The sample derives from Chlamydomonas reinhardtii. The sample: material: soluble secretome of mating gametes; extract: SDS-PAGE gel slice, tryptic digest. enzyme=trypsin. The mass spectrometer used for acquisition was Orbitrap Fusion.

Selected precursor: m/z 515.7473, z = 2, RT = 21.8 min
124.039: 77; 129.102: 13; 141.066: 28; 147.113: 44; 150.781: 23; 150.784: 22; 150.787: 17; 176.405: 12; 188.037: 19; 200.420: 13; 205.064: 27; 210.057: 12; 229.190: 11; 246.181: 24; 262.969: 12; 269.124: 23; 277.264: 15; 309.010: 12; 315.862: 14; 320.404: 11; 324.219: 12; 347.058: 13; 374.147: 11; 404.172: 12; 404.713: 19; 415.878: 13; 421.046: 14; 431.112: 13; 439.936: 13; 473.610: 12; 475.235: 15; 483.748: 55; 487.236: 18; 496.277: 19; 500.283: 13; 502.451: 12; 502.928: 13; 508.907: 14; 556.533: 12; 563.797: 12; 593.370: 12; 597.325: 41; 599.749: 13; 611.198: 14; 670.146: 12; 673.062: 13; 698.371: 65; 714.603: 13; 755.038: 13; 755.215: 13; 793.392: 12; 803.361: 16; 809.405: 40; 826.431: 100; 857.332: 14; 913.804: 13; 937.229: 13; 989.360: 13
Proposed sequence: GM[Oxidation]QTTSYVK, probability 99%
Monoisotopic mass: 1029.4801 Da
Error: -0.0 ppm
Backbone bonds with an ion: 7 of 8
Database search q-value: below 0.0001
Protein: Probable N-acetyl-gamma-glutamyl-phosphate reductase, chloroplastic (CHLRE_03g146187v5, A8J2X6)
Location: 278-286
Taxon: Chlamydomonas reinhardtii
Measured neutral mass: 1029.480 Da
Order not shown by the fragments: S6-Y7
Ion assignments: 826.431 -> y7 | 698.371 -> y6 | 483.748 -> precursor-CH4SO^2 | 147.113 -> y1 | 597.325 -> y5 | 809.405 -> y7-NH3 | 141.066 -> b2-CH4SO | 205.064 -> b2 | 246.181 -> y2 | 269.124 -> b3-CH4SO | 404.713 -> y7-H2O^2 | 496.277 -> y4 | 487.236 -> y8^2 | 129.102 -> y1-H2O